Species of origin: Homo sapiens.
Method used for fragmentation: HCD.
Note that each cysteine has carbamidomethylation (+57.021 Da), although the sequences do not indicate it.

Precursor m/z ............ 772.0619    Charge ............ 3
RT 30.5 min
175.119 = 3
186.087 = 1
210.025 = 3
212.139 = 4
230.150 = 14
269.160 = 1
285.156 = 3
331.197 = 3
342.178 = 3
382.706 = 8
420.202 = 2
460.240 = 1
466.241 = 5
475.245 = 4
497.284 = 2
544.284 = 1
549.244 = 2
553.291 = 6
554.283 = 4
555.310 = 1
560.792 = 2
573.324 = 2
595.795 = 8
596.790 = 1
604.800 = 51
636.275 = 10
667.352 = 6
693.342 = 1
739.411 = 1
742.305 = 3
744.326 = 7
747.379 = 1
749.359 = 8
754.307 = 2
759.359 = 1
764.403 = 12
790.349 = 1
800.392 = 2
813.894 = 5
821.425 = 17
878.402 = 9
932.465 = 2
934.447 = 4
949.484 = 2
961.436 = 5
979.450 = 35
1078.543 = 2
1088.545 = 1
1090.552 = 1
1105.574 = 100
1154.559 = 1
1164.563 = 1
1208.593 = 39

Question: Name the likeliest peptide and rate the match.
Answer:
1. AGKHGDDLRRTKTEISEMNR (almost certain, 99%)

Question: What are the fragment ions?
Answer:
175.119	y1
212.139	internal TK-H2O
230.150	internal TK
331.197	internal TKT
420.202	y3
460.240	internal TKTE
549.244	y4
604.800	y10++
636.275	y5
749.359	y6
878.402	y7
932.465	y15++
961.436	y8-H2O
979.450	y8
1208.593	y10

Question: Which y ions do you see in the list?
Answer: y1, y3, y4, y5, y6, y7, y8, y10 and y15.

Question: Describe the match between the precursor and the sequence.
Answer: By calculation the m/z is 772.0609, which means an error of +1.3 ppm.